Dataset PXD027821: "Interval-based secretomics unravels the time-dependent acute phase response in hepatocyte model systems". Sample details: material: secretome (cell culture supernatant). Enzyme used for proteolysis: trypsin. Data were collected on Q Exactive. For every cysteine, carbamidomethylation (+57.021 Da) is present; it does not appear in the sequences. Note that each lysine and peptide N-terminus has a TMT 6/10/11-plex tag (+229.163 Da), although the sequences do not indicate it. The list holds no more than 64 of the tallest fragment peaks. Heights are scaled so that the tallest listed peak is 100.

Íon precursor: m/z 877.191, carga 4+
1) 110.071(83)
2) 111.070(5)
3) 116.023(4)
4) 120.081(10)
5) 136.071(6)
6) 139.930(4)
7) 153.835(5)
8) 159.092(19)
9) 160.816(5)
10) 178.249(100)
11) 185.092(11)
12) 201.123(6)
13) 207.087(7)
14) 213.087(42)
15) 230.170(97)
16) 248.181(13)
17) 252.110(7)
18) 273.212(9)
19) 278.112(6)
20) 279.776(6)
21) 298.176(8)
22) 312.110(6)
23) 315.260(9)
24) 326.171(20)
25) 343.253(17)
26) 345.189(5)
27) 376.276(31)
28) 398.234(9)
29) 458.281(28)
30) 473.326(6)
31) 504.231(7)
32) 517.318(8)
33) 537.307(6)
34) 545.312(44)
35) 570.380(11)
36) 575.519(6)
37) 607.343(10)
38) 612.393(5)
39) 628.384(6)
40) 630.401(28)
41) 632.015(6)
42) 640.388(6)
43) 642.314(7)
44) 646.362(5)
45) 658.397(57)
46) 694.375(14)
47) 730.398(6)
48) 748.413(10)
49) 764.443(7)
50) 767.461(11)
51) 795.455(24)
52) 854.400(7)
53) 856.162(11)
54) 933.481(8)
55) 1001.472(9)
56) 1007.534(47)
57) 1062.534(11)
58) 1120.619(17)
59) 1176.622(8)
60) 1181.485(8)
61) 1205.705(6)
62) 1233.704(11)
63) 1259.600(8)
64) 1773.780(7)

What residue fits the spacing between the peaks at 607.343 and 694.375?
It works out to 87.032, which fits serine (S) (residue mass 87.032).

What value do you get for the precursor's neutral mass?
Neutral mass: 3504.735 Da; formula: (m/z − 1.00728) × 4.

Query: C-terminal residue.
It is lysine (K).

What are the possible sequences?
  LDSLHPDLIYNVSWNHNGSLFCSACK	99%

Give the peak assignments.
imm H 110.07
imm F 120.08
imm W 159.09
internal-PD-CO 185.09
internal-SL 201.12
internal-PD 213.09
whole tag 230.17
internal-NH 252.11
internal-YN 278.11
a1+ 315.26
internal-PDL 326.17
b1+ 343.25
y1+ 376.28
b5++ 398.23
b2+ 458.28
a3+ 517.32
b3+ 545.31
y3+ 607.34
a4+ 630.40
b4-H2O+ 640.39
b4+ 658.40
y4+ 694.38
a5+ 767.46
b5+ 795.46
y5+ 854.40
b14-NH3++ 933.48
y6+ 1001.47
b7+ 1007.53
b8+ 1120.62
a9+ 1205.71
b9+ 1233.70

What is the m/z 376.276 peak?
The peak at m/z 376.276 comes from y1+, that is, the last residue (K), charge 1+.

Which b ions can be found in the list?
b1, b2, b3, b4, b5, b7, b8 and b9.

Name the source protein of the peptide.
Coronin-1B (CORO1B, Q9BR76), residues 171 to 196.

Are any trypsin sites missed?
None present.